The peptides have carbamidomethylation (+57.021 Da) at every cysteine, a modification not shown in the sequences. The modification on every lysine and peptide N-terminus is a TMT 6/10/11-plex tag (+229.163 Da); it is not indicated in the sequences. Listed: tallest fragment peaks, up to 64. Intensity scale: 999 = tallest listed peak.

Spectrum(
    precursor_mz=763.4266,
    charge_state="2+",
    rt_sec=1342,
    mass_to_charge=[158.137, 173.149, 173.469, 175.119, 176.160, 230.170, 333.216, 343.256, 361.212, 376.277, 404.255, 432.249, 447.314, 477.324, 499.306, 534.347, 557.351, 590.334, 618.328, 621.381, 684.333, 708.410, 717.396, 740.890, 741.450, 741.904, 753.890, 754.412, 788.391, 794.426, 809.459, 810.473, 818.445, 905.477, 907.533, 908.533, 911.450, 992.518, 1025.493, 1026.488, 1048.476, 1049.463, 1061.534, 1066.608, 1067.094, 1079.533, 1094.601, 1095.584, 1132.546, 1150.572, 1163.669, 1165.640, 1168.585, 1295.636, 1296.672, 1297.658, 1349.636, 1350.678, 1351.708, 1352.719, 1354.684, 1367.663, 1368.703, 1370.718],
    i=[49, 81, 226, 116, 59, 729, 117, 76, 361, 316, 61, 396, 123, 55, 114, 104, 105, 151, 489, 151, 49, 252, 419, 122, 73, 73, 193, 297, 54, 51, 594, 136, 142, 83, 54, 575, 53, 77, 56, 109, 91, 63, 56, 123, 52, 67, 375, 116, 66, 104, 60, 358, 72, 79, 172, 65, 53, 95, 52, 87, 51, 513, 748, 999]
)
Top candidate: MAWVTSSSAK
Reliability: 99%
Modifications: only the fixed ones
Chemical formula: C62[13C]8H114N14[15N]2O19S
Theoretical neutral mass: 1524.8376 Da
Mass error: +0.7 ppm
Cleavages seen: 9 of 9
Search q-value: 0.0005
Source protein: Uncharacterized protein (CHLRE_13g577352v5, A0A2K3D081)
Residues: 1258-1267
Organism: Chlamydomonas reinhardtii
Observed mass: 1524.839 Da
Residues the ladder does not order: none
Ion assignments: 230.17 intact tag, 333.22 a1, 361.21 b1, 376.28 y1, 404.26 a2, 432.25 b2, 447.31 y2, 534.35 y3, 590.33 a3, 618.33 b3, 621.38 y4, 708.41 y5, 717.40 b4, 754.41 precursor-H2O²⁺, 809.46 y6, 818.45 b5, 905.48 b6, 908.53 y7, 992.52 b7, 1061.53 b8-H2O, 1079.53 b8, 1094.60 y8, 1150.57 b9, 1165.64 y9

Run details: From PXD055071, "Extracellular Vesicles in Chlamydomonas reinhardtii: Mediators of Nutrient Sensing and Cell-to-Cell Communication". Species sampled: Chlamydomonas reinhardtii. The study examines extracellular vesicles released by the green microalga Chlamydomonas reinhardtii at different growth stages and under nitrogen depletion. EV proteomes were compared across logarithmic growth, nitrogen depletion and plateau (stationary) stage cultures, each in triplicate. Sample details: material: extracellular vesicles from culture medium. Digestion of the proteins employed trypsin. MS instrument: Orbitrap Fusion | fragmentation: HCD.